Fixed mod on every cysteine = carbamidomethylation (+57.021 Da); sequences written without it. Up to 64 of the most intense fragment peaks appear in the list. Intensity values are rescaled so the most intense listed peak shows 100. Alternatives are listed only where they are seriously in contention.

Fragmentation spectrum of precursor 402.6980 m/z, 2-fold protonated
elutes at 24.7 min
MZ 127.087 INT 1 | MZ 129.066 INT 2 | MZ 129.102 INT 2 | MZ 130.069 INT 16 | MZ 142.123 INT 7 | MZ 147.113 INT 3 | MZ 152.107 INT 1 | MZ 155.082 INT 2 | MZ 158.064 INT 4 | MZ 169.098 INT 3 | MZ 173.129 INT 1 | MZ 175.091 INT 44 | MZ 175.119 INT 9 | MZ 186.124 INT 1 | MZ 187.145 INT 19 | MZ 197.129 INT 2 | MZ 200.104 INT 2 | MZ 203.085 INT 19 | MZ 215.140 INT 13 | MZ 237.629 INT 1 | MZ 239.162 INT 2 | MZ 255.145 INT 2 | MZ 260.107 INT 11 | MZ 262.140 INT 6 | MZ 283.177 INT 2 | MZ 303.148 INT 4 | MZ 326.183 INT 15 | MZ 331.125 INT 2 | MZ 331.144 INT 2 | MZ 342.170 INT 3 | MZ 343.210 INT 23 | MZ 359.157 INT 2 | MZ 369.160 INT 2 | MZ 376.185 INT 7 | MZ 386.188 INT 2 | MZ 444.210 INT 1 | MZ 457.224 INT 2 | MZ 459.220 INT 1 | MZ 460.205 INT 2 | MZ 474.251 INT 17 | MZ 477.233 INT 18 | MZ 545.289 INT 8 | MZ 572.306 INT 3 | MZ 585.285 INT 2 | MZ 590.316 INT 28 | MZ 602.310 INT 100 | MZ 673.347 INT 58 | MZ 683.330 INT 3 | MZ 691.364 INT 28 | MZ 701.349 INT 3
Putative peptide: MAGAMPAR
Match confidence: 99%
Modifications: none
Chemical formula: C32H57N11O9S2
Calculated monoisotopic mass: 803.3782 Da
Cleavages seen: 6 of 7
From protein: Aryl hydrocarbon receptor nuclear translocator 2 (ARNT2, Q9HBZ2)
Taxon: Homo sapiens
Observed mass: 803.381 Da
Stretches of unproven order: P6-A7
Identified fragments: 129.066 (int AG) | 169.098 (int PA) | 175.091 (a2) | 175.119 (y1) | 200.104 (int AGA) | 203.085 (b2) | 237.629 (y4 2+) | 260.107 (b3) | 303.148 (a4) | 326.183 (y3-NH3) | 331.144 (b4) | 343.210 (y3) | 457.224 (y4-NH3) | 474.251 (y4) | 545.289 (y5) | 585.285 (y6-NH3) | 602.310 (y6) | 673.347 (y7)

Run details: Sample source (organism): Homo sapiens. The peptides result from digestion with trypsin. Fragment ions were generated by HCD.